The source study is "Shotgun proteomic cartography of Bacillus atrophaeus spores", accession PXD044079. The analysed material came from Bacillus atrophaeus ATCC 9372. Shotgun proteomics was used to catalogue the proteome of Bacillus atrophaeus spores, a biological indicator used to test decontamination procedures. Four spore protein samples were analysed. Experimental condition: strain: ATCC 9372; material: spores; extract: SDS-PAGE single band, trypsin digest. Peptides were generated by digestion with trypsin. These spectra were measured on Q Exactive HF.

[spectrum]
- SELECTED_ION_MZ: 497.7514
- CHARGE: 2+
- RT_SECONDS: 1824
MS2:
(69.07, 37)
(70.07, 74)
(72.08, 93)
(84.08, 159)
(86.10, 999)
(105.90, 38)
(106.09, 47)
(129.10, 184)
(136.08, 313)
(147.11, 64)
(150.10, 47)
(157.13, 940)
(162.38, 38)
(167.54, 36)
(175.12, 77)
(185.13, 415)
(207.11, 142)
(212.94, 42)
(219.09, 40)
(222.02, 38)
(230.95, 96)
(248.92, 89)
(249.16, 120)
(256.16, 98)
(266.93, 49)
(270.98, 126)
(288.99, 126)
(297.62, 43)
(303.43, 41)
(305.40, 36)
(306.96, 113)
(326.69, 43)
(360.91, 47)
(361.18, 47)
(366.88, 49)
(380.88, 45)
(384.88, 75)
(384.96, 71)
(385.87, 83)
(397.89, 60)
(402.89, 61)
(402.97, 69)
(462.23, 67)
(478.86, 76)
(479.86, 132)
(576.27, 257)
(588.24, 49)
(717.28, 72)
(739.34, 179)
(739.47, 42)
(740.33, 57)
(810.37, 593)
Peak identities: y1 = 175.12; y3 = 361.18; y4 = 462.23; y5 = 576.27; y6 = 739.34; y7 = 810.37; b2 = 185.13; b3 = 256.16; a2 = 157.13; imm(L/I) = 86.10; imm(Y) = 136.08
Top candidate: AIAYNTGER
Confidence in the match: near certain, 99%
Close rivals: none close
PTMs: none
Monoisotopic mass: 993.4880 Da
Mass error: +0.3 ppm
Share of listed intensity explained: 57%
Cleavages seen: 6 of 8
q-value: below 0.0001
Organism: Bacillus atrophaeus
Neutral mass: 993.488 Da